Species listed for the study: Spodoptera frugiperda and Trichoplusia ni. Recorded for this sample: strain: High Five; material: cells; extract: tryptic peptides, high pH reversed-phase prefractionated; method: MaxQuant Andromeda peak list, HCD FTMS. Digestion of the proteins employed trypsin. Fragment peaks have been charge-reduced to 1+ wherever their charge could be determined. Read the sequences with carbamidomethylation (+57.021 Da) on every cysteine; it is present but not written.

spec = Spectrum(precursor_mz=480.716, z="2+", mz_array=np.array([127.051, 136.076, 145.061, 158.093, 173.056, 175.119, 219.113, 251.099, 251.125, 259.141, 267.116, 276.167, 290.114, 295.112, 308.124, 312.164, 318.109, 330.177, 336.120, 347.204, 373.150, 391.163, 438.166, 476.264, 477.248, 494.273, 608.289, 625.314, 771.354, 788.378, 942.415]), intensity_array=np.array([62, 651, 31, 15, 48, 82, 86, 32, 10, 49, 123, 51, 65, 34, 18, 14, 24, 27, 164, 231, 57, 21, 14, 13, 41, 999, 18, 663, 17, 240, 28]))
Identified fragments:
- 175.119: y1
- 276.167: y2
- 347.204: y3
- 494.273: y4
- 625.314: y5
- 788.378: y6
- 173.056: b2
- 336.120: b3
- 158.093: y1-17
- 259.141: y2-17
- 330.177: y3-17
- 476.264: y4-18
- 477.248: y4-17
- 608.289: y5-17
- 771.354: y6-17
- 318.109: b3-18
- 145.061: a2
- 308.124: a3
- 219.113: internal FA
- 267.116: internal YM-28
- 295.112: internal YM
- 136.076: imm Y
Plausible peptides:
1. GDYMFATR | confident
Modified residues: none
Theoretical neutral mass: 959.4171 Da
Protein match: Sortilin-related receptor (LOC113495973, A0A7E5VR08)
Location: 466-473
Species: Trichoplusia ni
Neutral mass: 959.417 Da